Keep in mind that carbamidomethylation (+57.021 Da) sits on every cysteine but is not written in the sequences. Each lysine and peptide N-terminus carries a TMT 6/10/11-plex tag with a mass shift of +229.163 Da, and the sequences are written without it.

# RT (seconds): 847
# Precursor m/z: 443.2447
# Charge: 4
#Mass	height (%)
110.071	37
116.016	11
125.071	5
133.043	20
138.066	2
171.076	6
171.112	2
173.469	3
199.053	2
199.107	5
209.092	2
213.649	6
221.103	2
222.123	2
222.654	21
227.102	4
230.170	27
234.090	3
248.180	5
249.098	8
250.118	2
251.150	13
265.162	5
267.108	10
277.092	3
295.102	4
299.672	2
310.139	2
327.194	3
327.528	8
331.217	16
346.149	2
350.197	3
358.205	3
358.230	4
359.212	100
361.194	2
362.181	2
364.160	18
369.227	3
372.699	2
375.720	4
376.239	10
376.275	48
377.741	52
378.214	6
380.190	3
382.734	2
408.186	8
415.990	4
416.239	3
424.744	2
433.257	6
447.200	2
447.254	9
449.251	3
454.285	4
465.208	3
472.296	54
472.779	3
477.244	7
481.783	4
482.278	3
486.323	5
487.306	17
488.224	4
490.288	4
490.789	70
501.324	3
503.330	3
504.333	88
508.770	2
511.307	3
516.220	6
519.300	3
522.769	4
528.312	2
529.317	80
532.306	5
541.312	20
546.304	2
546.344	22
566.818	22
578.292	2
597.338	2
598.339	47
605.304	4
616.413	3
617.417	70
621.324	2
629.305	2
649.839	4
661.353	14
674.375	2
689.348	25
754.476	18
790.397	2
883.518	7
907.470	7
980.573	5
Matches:
- EIGCTPEHLQK - firm, 99%
Modified residues: only the fixed ones; Formula: C71[13C]8H130N18[15N]2O23S; Share of listed intensity explained: 75%; From protein: fumarate reductase (NADH) (CTHT_0054940, G0SBV6); Measured neutral mass: 1768.950 Da
What each peak is: 359.212 (b1), 504.333 (y2), 529.317 (b3), 617.417 (y3), 490.789 (y6++), 472.296 (b2), 377.741 (y4++), 376.275 (y1), 110.071 (imm H), 230.170 (whole tag), 689.348 (b4), 133.043 (imm C(cam)), 541.312 (y7++), 364.160 (int(PEH)), 754.476 (y4), 487.306 (y2-NH3), 331.217 (a1), 661.353 (a4), 251.150 (int(HL)), 267.108 (int(EH)), 249.098 (int(EH-H2O)), 327.528 (y6+++), 883.518 (y5), 477.244 (int(PEHL)), 433.257 (y5-H2O++), 532.306 (y7-H2O++), 486.323 (y2-H2O), 199.107 (int(TP)), 980.573 (y6), 481.783 (y6-H2O++), 454.285 (b2-H2O), 227.102 (int(PE)), 649.839 (y9++), 605.304 (int(PEHLQ)), 465.208 (int(TPEH)), 369.227 (y4-NH3++), 482.278 (y6-NH3++), 511.307 (b3-H2O), 380.190 (int(EHL)), 501.324 (a3), 209.092 (int(PE-H2O)), 171.112 (int(IG)), 362.181 (int(EHL-H2O)), 346.149 (int(PEH-H2O)), 621.324 (y8++), 790.397 (b5)

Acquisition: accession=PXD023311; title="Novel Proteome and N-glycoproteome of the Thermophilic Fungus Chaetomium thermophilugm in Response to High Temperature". Organism: Thermochaetoides thermophila. The sample: strain: CGMCC 3.17990; material: mycelium; medium: CCM medium; time: 3 days growth; temperature: 30, 50 and 55 °C mixed in one TMT set; fraction: 14. Protease: trypsin. How were the spectra acquired? On Q Exactive Plus, using HCD.